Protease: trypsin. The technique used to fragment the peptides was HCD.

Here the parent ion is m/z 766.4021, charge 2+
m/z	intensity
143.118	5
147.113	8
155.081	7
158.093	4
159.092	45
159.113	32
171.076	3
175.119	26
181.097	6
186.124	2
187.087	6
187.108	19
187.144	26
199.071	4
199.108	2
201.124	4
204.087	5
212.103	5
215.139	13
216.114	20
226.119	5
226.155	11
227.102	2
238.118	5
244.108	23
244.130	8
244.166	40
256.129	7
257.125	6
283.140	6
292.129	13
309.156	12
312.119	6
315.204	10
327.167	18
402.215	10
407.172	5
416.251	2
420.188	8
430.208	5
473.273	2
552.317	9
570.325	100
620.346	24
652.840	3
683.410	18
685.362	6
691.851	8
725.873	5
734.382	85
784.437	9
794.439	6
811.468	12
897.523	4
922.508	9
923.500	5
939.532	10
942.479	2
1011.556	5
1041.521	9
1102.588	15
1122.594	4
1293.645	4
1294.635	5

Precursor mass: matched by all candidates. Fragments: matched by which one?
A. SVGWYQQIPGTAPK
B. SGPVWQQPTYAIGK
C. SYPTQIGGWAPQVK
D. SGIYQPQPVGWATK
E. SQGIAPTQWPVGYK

Candidate A.

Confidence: very high
Ions assigned: y1+ 147.113; y2+ 244.166; y3+ 315.204; y4+ 416.251; y5+ 473.273; y6+ 570.325; y7+ 683.410; y8+ 811.468; y9+ 939.532; y10+ 1102.588; b2+ 187.108; b3+ 244.130; b4+ 430.208; y2-H2O+ 226.155; y6-H2O+ 552.317; y8-NH3+ 794.439; y9-NH3+ 922.508; b3-H2O+ 226.119; b9-H2O+ 1041.521; a2+ 159.113; a4+ 402.215; int PG 155.081; int GW-CO 216.114; int PGT-H2O 238.118; int GW 244.108; int PGT 256.129; int QQ 257.125; int YQ 292.129; int PGTA 327.167; int GWY 407.172; int YQQ 420.188; imm(W) 159.092